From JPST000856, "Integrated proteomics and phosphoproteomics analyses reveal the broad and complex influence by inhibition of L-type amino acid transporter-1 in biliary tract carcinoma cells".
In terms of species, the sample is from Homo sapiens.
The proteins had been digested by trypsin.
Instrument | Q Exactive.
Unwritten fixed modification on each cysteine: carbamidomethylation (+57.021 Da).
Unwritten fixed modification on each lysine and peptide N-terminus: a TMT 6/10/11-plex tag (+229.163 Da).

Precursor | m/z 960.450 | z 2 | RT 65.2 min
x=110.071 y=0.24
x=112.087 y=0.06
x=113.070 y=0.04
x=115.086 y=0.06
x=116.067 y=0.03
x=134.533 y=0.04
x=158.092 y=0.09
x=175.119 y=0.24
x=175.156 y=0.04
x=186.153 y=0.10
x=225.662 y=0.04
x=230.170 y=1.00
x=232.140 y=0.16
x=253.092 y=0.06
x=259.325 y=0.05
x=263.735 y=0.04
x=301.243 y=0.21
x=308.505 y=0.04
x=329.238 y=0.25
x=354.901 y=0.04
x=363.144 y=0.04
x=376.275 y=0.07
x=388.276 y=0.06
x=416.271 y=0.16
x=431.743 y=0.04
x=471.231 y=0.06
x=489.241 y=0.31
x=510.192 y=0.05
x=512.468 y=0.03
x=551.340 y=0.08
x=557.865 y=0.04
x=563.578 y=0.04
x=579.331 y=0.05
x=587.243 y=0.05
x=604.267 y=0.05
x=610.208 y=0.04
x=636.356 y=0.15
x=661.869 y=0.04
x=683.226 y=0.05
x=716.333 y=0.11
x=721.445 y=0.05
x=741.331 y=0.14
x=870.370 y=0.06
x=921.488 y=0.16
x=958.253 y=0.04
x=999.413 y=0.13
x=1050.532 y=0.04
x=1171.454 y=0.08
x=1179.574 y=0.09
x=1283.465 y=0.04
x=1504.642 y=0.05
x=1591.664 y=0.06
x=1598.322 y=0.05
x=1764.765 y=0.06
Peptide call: VSYGIGDEEHDQEGR (99%)
Modifications: only the fixed ones
Monoisotopic mass: 1918.8860 Da
Matched intensity: 79%
Precursor neutral mass: 1918.885 Da
Stretches of unproven order: G6-D7, Q12-E13
Labelled peaks: 230.170 tag ion, 489.241 y4, 329.238 b1, 110.071 imm. H, 175.119 y1, 301.243 a1, 416.271 b2, 921.488 b7, 232.140 y2, 636.356 b4, 741.331 y6, 999.413 y8, 716.333 b11^2, 1179.574 b9, 158.092 y1-17, 1171.454 y10, 551.340 a3, 253.092 internal HD, 870.370 y7, 1591.664 y14, 388.276 a2, 471.231 y4-18, 112.087 imm. R-17, 510.192 internal EHDQ, 1504.642 y13, 604.267 y5, 579.331 b3, 587.243 y5-17, 1050.532 b8